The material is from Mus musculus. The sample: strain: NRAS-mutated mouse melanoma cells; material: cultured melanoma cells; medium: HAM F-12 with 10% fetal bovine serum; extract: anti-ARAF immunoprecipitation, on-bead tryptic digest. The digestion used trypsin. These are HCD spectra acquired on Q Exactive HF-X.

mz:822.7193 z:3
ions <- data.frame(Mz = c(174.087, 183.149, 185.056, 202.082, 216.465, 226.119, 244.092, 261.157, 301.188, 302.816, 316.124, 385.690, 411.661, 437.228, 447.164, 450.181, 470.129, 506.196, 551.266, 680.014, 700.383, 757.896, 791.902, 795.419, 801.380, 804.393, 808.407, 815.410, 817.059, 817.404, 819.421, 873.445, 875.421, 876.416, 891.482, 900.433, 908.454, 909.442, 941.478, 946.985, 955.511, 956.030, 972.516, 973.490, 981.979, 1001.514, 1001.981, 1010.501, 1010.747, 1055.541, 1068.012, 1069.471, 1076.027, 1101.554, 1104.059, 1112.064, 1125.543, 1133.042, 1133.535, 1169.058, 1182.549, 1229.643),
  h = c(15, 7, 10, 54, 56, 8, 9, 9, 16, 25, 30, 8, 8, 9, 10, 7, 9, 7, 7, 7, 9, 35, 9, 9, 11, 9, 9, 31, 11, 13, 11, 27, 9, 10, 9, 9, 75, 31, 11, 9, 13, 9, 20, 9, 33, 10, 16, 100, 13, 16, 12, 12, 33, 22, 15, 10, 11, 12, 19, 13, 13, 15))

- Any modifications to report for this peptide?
  No, nothing to report.

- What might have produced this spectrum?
  NSNMGFWDDAVKEVGPRNSTNK (confidence 99%)

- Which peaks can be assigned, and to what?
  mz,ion
174.09,a2
185.06,b2-NH3
202.08,b2
261.16,y2
316.12,b3
437.23,y8 2+
447.16,b4
450.18,internal-NMGF
700.38,y13 2+
757.90,y14 2+
815.41,y15 2+
817.06,precursor-NH3 3+
873.45,y8
908.45,y16 2+
955.51,y9-NH3
972.52,y9
973.49,y17-NH3 2+
981.98,y17 2+
1001.98,y18-NH3 2+
1010.50,y18 2+
1076.03,y19 2+
1101.55,y10
1133.04,y20 2+
1133.54,y20 2+ 13C
1229.64,y11

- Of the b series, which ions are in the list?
  b2, b3 and b4.

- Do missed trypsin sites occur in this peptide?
  2, C-terminal to K12 and R17.

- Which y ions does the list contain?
  y2, y8, y9, y10, y11, y13, y14, y15, y16, y17, y18, y19 and y20.